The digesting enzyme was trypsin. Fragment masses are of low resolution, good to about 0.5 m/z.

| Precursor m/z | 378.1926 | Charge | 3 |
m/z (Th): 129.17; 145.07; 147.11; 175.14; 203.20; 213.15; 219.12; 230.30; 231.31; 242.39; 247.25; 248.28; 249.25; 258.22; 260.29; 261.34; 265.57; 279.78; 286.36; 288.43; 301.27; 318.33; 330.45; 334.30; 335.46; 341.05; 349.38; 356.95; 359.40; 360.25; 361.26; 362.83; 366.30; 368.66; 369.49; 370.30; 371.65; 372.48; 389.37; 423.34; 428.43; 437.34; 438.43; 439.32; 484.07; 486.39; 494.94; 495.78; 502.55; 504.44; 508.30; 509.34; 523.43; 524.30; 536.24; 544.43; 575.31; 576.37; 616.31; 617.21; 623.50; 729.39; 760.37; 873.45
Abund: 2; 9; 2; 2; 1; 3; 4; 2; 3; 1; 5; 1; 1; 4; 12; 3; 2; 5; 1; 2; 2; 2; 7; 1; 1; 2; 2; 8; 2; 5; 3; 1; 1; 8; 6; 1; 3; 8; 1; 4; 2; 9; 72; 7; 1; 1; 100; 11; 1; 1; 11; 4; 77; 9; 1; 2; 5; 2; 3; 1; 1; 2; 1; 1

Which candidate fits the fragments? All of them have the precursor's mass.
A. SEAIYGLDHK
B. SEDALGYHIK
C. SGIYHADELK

Choice C, SGIYHADELK. The matched b and y ions number 5 for A, 6 for B and 16 for C.

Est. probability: 0.99
Matched peaks:
y8 2+	494.94
y9 2+	523.43
y7 2+	438.43
y2	260.29
b2	145.07
b8 2+	437.34
y6 2+	356.95
y5	575.31
b3	258.22
y9 3+	349.38
y5 M+1	576.37